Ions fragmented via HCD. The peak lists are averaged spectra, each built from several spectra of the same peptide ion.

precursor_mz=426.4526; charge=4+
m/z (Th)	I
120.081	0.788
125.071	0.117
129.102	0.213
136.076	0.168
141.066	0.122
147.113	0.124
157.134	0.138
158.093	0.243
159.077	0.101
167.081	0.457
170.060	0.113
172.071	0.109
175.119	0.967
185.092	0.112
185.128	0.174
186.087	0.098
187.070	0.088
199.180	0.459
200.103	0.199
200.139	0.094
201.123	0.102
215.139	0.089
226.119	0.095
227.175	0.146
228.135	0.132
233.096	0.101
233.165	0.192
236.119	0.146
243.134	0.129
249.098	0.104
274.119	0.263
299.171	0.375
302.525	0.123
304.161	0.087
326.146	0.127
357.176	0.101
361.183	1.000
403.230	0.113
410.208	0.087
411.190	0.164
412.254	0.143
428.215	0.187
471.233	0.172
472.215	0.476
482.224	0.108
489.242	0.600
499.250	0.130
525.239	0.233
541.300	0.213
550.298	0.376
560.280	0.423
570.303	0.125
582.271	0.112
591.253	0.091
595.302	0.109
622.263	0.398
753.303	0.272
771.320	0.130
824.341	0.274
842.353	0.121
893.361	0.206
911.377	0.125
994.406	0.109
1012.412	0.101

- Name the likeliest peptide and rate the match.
  EMLEHMASTLAQGER
Certainty: 0.99

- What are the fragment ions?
  175.119,y1
304.161,y2
361.183,y3
489.242,y4
560.280,y5
771.320,b6
842.353,b7
158.093,y1-NH3
471.233,y4-H2O
472.215,y4-NH3
236.119,y4-H2O(2+)
622.263,b5-H2O
753.303,b6-H2O
824.341,b7-H2O
911.377,b8-H2O
233.096,a2
141.066,int(AS-H2O)
157.134,int(LA-CO)
159.077,int(AS)
185.128,int(LA)
186.087,int(QG)
187.070,int(GE)
200.103,int(AQ)
215.139,int(TL)
243.134,int(LE)